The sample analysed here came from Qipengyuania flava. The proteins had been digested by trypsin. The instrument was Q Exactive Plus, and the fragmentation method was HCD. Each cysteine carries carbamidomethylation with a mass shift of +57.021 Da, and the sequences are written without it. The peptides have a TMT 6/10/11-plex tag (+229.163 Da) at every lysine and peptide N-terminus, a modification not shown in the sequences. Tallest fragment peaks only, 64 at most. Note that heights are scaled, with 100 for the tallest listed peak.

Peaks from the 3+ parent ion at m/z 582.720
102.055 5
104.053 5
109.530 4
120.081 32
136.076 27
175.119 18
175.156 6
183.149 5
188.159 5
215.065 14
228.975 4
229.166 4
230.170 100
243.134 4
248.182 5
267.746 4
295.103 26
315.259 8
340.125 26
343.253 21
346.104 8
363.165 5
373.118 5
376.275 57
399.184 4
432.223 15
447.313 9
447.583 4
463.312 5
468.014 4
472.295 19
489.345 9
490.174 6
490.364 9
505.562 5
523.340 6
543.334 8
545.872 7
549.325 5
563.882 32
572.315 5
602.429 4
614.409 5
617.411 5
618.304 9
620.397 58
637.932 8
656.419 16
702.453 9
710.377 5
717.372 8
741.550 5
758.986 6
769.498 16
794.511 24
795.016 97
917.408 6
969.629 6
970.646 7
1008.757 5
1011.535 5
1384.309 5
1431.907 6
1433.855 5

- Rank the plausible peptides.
  1. IEAIIKPFK (near certain, 99%)

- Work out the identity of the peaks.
  102.055 = imm E, 120.081 = imm F, 230.170 = intact tag, 315.259 = a1, 343.253 = b1, 376.275 = y1, 472.295 = b2, 523.340 = y2, 543.334 = b3, 545.872 = y5^2, 563.882 = b6^2, 620.397 = y3, 637.932 = y7^2, 656.419 = b4, 702.453 = y8^2, 769.498 = b5

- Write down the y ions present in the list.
  y1, y2, y3, y5, y7 and y8.

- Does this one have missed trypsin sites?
  It has none.

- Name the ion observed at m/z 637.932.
  Identity of m/z 637.932: y7^2 - the last 7 residues (AIIKPFK), charge 2+.